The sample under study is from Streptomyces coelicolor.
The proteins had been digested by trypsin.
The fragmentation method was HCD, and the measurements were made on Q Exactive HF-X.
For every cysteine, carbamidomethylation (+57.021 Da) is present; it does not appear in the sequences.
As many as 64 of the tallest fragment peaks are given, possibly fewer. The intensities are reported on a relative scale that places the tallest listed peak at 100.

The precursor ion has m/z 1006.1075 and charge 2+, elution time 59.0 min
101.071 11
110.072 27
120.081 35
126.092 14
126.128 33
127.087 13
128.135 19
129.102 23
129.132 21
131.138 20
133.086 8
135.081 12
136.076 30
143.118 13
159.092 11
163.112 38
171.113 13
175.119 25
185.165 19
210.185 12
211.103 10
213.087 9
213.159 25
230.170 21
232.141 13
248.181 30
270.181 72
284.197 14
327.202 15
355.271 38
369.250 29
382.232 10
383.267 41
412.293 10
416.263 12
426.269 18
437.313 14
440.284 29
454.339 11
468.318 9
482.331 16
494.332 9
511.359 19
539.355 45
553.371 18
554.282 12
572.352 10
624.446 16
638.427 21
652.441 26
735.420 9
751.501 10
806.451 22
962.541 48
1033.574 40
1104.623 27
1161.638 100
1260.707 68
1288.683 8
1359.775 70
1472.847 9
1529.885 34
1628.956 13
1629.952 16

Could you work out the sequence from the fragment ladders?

Precursor neutral mass is 2010.200 Da (m/z 1006.1075, charge state 2+).

In the y series, reading runs from the C-terminus and begins at water plus a proton (19.018):
y1 175.119: +156.101 = R
y2 232.141: +57.022 = G
y4 416.263: +184.122 = possibly A + L/I (order not shown)
y? 572.352: +156.089 = possibly R, or G + V (order not shown)
y? 735.420: +163.068 = Y
y? 806.451: +71.031 = A
y? 962.541: +156.090 = possibly R, or G + V (order not shown)
y? 1033.574: +71.033 = A
y? 1104.623: +71.049 = A
y? 1161.638: +57.015 = G
y? 1260.707: +99.069 = V
y? 1359.775: +99.068 = V
y? 1472.847: +113.072 = L/I
y? 1529.885: +57.038 = G
y? 1628.956: +99.071 = V
Taking the last y ion from MH+ leaves 382.25 = a gap, left open

Take a proton (1.007) as the start and read the b series from the N-terminus:
b2 213.159: +212.152 = possibly L/I + V (order not shown)
b3 270.181: +57.022 = G
b4 383.267: +113.086 = L/I
b5 482.331: +99.064 = V
b6 539.355: +57.024 = G
b7 652.441: +113.086 = L/I
b8 751.501: +99.060 = V

Partial sequence: {212.152}GLVGLVVGAA{156.090}AY{156.089}{184.122}GR. Mass does not tell L from I, so L stands for either.

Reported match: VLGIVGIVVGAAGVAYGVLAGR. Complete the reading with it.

Gap 212.152 -> VL (212.152)
Gap 156.090 -> GV (156.090)
Gap 156.089 -> GV (156.090)
Gap 184.122 -> LA (184.121)
The whole peptide comes to 2010.199 Da, against 2010.200 measured.

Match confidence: almost certain, 99%
Fragment matches: y1 175.119; y2 232.141; y4 416.263; y6 572.352; y7 735.420; y8 806.451; y10 962.541; y11 1033.574; y12 1104.623; y13 1161.638; y14 1260.707; y15 1359.775; y16 1472.847; y17 1529.885; y18 1628.956; b2 213.159; b3 270.181; b4 383.267; b5 482.331; b6 539.355; b7 652.441; b8 751.501; a2 185.165; a4 355.271; a5 454.339; a6 511.359; a7 624.446; internal LG-CO 143.118; internal LG 171.113; internal LGI 284.197; internal GIVG 327.202; internal VGIV 369.250; immonium Y 136.076; y18+i 1629.952